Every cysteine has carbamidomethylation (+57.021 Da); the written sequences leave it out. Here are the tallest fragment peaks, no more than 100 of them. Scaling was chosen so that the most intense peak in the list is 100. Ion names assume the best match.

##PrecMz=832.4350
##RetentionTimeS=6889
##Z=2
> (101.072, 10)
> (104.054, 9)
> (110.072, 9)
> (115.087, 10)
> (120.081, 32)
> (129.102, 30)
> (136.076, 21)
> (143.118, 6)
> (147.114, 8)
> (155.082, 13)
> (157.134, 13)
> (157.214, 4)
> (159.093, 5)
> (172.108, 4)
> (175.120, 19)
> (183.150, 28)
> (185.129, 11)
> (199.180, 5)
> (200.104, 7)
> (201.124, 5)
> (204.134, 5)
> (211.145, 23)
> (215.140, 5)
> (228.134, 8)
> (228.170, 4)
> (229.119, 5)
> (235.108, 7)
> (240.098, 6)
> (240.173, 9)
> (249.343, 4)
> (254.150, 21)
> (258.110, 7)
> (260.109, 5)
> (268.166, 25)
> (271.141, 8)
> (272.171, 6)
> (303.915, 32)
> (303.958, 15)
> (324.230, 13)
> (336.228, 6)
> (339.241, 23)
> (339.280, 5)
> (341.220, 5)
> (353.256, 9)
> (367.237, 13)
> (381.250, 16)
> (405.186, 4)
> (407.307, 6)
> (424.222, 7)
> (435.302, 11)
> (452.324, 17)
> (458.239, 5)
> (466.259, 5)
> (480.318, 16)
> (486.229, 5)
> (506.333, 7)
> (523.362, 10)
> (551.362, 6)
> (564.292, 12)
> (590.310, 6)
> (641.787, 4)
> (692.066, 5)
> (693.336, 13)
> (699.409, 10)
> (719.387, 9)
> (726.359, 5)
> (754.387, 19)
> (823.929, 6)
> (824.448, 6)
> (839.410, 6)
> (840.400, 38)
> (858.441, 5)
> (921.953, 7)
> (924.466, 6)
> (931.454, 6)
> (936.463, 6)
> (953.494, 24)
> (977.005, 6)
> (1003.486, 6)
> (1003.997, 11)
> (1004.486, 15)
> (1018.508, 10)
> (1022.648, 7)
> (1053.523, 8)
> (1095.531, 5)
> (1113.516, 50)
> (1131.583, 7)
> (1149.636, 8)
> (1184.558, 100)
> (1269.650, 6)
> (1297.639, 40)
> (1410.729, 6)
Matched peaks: 175.120 is y1 +R, 564.292 is y4 +NQF, 693.336 is y5 +E, 840.400 is y6 +F, 953.494 is y7 +L, 1113.516 is y8 +C, 1184.558 is y9 +A, 1297.639 is y10 +L, 1410.729 is y11 +L, 754.387 is y12^2+ +P, 254.150 is b3 +VGP, 367.237 is b4 +L, 480.318 is b5 +L, 551.362 is b6 +A, 936.463 is y7-NH3, 129.102 is a2, 339.241 is a4, 452.324 is a5, 523.362 is a6, 823.929 is precursor-NH3^2+, 155.082 is GP internal, 157.134 is LA-CO internal, 183.150 is PL-CO internal, 185.129 is LA internal, 211.145 is PL internal, 268.166 is GPL internal, 324.230 is PLL internal, 381.250 is GPLL internal, 101.072 is imm(Q), 120.081 is imm(F)
Putative peptide: VGPLLACLFENQFR
P(correct): 99%
PTMs: only the fixed ones; Monoisotopic mass: 1662.8552 Da; Error: +0.1 ppm; Intensity explained: 59%; Bond coverage: 10 of 13; Source protein: Eosinophil peroxidase (Epx, P49290); Residues: 630-643; Species: Mus musculus; Order taken from the database: V1-G2, N11-F13

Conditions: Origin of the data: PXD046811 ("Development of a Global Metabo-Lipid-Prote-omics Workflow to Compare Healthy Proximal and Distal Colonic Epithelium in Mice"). Sample source (organism): Mus musculus. Protein cleavage by trypsin. The mass spectrometer used was Q Exactive HF-X, with HCD as the fragmentation method.